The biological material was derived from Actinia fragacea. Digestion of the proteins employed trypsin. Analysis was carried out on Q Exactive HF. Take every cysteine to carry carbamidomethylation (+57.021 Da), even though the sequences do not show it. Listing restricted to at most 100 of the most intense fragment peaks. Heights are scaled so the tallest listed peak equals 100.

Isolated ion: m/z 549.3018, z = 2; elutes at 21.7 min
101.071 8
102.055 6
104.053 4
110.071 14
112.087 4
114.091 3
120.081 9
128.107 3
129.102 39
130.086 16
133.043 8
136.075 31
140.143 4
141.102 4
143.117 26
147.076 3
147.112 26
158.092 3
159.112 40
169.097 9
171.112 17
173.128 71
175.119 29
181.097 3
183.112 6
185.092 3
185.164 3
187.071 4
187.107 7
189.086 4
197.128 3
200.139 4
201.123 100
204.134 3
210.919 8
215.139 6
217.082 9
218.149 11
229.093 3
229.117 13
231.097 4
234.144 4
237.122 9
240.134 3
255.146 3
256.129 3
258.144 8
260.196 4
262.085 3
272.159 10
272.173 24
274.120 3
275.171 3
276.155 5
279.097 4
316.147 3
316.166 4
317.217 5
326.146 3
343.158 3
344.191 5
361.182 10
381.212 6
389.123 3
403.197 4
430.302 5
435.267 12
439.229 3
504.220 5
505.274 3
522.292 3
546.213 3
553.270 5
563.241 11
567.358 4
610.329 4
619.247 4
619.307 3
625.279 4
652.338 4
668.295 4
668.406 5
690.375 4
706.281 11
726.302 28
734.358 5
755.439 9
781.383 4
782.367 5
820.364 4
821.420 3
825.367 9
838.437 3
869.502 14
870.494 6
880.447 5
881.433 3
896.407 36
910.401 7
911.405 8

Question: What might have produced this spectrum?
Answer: DLNSTHLVAK, probability 99%

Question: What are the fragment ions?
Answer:
H immonium: 110.071
y1-H2O+: 129.102
y1-NH3+: 130.086
y1+: 147.112
y2-H2O+: 200.139
a2+: 201.123
y2+: 218.149
b2+: 229.117
y3+: 317.217
STH internal: 326.146
b3+: 343.158
y4+: 430.302
STHL internal: 439.229
y5+: 567.358
b6+: 668.295
y6+: 668.406
y7+: 755.439
b7+: 781.383
b8+: 880.447
Another precursor seems to contribute: TVAVYSDADR [z=2] - y1+ 175.119, b3+ 272.159, y3+ 361.182, y5+ 563.241, y6+ 726.302, y7+ 825.367, y8+ 896.407